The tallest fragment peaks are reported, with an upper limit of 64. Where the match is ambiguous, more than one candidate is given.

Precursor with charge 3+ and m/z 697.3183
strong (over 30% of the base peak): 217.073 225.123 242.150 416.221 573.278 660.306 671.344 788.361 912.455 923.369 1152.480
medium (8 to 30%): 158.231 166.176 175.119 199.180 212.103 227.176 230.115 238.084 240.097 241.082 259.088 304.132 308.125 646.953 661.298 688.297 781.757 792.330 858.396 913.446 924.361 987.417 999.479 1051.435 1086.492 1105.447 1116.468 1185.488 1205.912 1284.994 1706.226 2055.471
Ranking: {"EGTREDGLEESVQSSSHSR": "highly likely, 90%"}
PTMs: none
Chemical formula: C81H132N28O37
Precursor mass error: +1.1 ppm
Share of listed intensity explained: 23%
Cleavages seen: 7 of 18
Taxon: Bos taurus
Observed mass: 2088.933 Da
Order taken from the database: E1-D6, G7-L8, S11-V12, S15-S18
Ions assigned: 175.119 y1 | 573.278 y5 | 660.306 y6 | 788.361 y7 | 688.297 b6 | 858.396 b8 | 1116.468 b10 | 1086.492 y10-17 | 1185.488 b11-18

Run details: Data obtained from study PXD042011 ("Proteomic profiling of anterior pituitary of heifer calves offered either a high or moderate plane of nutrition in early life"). Sample: Bos taurus. The sample: material: anterior pituitary; time: 21 weeks of age. Proteins were subjected to digestion with trypsin. Instrument and fragmentation method: Q Exactive HF, HCD.